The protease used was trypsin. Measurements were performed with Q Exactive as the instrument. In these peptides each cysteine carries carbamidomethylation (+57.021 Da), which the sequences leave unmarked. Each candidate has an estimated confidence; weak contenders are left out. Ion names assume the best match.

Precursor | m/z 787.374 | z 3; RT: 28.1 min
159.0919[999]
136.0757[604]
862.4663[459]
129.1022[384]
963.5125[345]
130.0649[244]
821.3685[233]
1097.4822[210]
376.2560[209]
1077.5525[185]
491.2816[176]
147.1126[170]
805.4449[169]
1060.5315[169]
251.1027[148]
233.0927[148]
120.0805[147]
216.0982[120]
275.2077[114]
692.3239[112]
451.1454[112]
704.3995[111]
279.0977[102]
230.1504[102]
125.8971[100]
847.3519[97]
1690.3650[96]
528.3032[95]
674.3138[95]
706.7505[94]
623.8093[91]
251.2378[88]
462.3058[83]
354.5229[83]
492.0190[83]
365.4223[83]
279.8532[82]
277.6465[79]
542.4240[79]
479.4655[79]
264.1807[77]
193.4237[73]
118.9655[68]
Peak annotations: 147.11 is y(1) +K; 275.21 is y(2) +K; 376.26 is y(3) +T; 491.28 is y(4) +D; 704.40 is y(6) +NV; 805.44 is y(7) +T; 862.47 is y(8) +G; 963.51 is y(9) +T; 1077.55 is y(10) +N; 279.10 is b(2) +YD; 451.15 is b(4) +GD; 692.32 is b(6) +KI; 821.37 is b(7) +E; 1097.48 is b(9) +FE; 129.10 is y(1)-H2O; 1060.53 is y(10)-NH3; 623.81 is y(11)-NH3++; 674.31 is b(6)-H2O; 251.10 is a(2); 216.10 is int. NT; 230.15 is int. TK; 120.08 is F immonium; 136.08 is Y immonium; 159.09 is W immonium
Peptide call: YDGDKIEFEWNTGTNVDTKK 0.99
Modifications: none | Calculated monoisotopic mass: 2359.0968 Da | Backbone bonds with an ion: 14 of 19